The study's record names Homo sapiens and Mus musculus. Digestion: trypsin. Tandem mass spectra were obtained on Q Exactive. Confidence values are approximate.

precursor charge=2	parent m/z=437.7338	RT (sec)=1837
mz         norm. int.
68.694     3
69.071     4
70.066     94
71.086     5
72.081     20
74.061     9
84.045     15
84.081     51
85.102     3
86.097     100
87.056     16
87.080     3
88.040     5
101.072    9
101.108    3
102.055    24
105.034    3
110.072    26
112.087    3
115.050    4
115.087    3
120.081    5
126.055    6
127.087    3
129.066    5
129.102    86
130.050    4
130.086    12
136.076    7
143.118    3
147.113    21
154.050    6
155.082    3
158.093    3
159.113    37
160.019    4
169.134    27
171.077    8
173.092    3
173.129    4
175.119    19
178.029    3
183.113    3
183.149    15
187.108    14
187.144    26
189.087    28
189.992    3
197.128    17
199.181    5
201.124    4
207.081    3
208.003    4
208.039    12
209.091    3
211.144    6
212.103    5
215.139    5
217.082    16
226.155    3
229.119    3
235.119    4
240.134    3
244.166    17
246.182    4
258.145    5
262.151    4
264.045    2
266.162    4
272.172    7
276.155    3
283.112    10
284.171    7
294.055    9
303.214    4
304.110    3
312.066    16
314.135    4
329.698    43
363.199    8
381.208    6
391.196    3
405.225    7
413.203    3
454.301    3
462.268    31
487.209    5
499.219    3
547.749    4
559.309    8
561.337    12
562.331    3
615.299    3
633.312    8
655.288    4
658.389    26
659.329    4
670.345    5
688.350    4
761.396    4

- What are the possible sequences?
  1. SEPVVSTR 0.98

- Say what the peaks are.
  175.119,y1
363.199,y3
462.268,y4
561.337,y5
658.389,y6
329.698,y6++
217.082,b2
314.135,b3
413.203,b4
158.093,y1-NH3
189.087,a2
70.066,imm. P
72.081,imm. V
74.061,imm. T
84.045,imm. E-H2O
102.055,imm. E
112.087,imm. R-NH3